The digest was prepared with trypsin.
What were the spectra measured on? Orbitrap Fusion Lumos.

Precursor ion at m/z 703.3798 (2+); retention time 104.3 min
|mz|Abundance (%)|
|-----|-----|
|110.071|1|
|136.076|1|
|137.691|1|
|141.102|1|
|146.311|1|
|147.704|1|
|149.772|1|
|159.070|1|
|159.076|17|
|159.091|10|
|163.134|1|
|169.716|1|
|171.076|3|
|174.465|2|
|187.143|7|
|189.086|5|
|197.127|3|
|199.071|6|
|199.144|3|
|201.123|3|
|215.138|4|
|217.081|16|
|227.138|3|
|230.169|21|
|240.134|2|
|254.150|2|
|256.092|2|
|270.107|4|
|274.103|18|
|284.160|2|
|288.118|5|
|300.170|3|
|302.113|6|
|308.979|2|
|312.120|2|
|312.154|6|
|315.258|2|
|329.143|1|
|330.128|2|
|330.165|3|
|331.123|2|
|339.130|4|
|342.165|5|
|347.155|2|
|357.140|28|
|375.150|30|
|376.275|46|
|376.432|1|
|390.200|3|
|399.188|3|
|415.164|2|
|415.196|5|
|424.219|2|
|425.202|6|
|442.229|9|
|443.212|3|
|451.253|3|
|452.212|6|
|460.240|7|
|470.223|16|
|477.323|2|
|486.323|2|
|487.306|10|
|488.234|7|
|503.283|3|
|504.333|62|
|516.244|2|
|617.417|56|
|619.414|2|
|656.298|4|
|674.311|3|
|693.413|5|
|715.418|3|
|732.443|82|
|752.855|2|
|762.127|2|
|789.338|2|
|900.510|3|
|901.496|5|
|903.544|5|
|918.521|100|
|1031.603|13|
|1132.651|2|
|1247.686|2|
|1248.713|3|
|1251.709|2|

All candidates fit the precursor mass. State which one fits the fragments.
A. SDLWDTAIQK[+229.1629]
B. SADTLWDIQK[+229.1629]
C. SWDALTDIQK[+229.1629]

B
Counting the matched b and y ions gives 4 for A, 14 for B and 7 for C.

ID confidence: confident, 99%
Ions assigned: b2 at 159.076 | Imm-W at 159.091 | int. TL-CO at 187.143 | int. DT-CO at 189.086 | int. TL-H2O at 197.127 | int. DT-H2O at 199.071 | int. TL at 215.138 | int. DT at 217.081 | cleaved tag at 230.169 | b3-H2O at 256.092 | int. ADT-H2O at 270.107 | b3 at 274.103 | int. ADT at 288.118 | int. LW at 300.170 | int. WD at 302.113 | int. DTL-H2O at 312.154 | int. DTL at 330.165 | a4 at 347.155 | b4-H2O at 357.140 | b4 at 375.150 | y1 at 376.275 | int. LWD at 415.196 | y5-NH3++ at 451.253 | a5 at 460.240 | b5-H2O at 470.223 | y2-H2O at 486.323 | y2-NH3 at 487.306 | b5 at 488.234 | y2 at 504.333 | int. DTLW at 516.244 | y3 at 617.417 | b6-H2O at 656.298 | b6 at 674.311 | y4-NH3 at 715.418 | y4 at 732.443 | b7 at 789.338 | y5-H2O at 900.510 | y5-NH3 at 901.496 | y5 at 918.521 | y6 at 1031.603 | y7 at 1132.651 | y8 at 1247.686